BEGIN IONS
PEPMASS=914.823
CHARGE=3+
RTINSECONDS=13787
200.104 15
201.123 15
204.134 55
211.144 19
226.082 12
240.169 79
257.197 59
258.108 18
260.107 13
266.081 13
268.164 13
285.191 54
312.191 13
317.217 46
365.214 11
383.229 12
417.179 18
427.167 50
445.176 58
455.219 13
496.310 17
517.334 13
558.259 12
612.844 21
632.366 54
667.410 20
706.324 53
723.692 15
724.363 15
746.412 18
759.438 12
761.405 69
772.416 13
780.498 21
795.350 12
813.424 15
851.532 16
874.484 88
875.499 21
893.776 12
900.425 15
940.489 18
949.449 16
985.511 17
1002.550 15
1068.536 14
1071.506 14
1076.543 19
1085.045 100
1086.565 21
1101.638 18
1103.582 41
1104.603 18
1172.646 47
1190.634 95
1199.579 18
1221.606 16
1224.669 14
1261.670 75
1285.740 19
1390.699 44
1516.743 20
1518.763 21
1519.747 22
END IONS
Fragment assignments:
  204.134 y2
  317.217 y3
  517.334 y5
  632.366 y6
  761.405 y7
  874.484 y8
  1002.550 y9
  1103.582 y10
  1190.634 y11
  1261.670 y12
  1390.699 y13
  1518.763 y14
  285.191 b2
  667.410 b6
  780.498 b7
  851.532 b8
  1224.669 b11
  612.844 b11^2
  985.511 y9-17
  1086.565 y10-17
  268.164 b2-17
  365.214 b3-17
  257.197 a2
  200.104 internal-AQ
  201.123 internal-SL
  211.144 internal-LP
  258.108 internal-QE
  260.107 internal-MQ
  312.191 internal-PLT
  383.229 internal-PLTA
  496.310 internal-PLTAL
Peptide call: [Carbamyl]-KLPLTALAQNMQEASTQLEDSLLGK
Probability correct: 0.90
Modified residues: carbamylation on the N-terminus
Chemical formula: C117H200N32O41S
Backbone bonds with an ion: 16 of 24
Protein match: Rho GTPase-activating protein 17 (ARHGAP17, Q68EM7)
Residues: 68-92

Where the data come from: Origin (species): Homo sapiens. Conditions of this sample: strain: LoVo. Peptides were produced with trypsin as the protease. Fragmented using HCD.